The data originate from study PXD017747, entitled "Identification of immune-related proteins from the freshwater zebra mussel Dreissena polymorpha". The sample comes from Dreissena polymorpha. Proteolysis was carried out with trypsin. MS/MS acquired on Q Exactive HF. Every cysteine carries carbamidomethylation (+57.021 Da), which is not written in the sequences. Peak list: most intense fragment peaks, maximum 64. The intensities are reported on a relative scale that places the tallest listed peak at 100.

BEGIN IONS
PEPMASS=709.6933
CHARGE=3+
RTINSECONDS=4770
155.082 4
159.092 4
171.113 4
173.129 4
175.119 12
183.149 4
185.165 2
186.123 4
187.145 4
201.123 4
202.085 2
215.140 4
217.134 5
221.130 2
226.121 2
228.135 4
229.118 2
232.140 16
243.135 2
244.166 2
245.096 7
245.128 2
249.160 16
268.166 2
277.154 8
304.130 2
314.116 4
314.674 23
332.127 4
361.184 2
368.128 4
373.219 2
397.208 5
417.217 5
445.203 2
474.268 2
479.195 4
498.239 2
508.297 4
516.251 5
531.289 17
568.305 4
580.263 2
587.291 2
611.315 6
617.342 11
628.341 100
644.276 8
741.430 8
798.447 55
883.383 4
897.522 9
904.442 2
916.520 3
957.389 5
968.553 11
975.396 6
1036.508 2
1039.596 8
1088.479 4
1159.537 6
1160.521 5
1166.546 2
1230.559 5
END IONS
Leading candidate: LYYGM(ox)PM(ox)SLAAVGLPGLEGR
How sure: very high, 99%
PTMs: oxidation on M5 and oxidation on M7
Formula: C95H151N23O28S2
Monoisotopic mass: 2126.0540 Da
Share of listed intensity explained: 80%
Cleavages seen: 14 of 19
Protein match: Uncharacterized protein (DPMN_108189, A0A9D4QKP6)
Position in protein: 53-72
Species: Dreissena polymorpha
Precursor neutral mass: 2126.058 Da
Order not fixed by the main ion series: L1-Y2, Y3-M5, P6-S8
Fragment ions:
- 628.341: y6
- 798.447: y8
- 314.674: y6(2+)
- 531.289: y5
- 249.160: a2
- 232.140: y2
- 175.119: y1
- 968.553: y10
- 897.522: y9
- 741.430: y7
- 277.154: b2
- 1039.596: y11
- 644.276: b5
- 245.096: internal M(ox)P
- 611.315: y6-NH3
- 975.396: b8
- 397.208: internal PGLE
- 1230.559: b11
- 957.389: b8-H2O
- 516.251: internal PM(ox)SLA
- 171.113: internal AV
- 314.116: internal PM(ox)S-H2O
- 155.082: internal PG
- 215.140: internal LE-CO
- 368.128: internal YGM(ox)
- 1088.479: b9
- 201.123: internal SL
- 332.127: internal PM(ox)S
- 173.129: internal SL-CO
- 228.135: internal AVG
- 268.166: internal GLP
- 243.135: internal LE
- 474.268: y4
- 361.184: y3
- 587.291: internal PM(ox)SLAA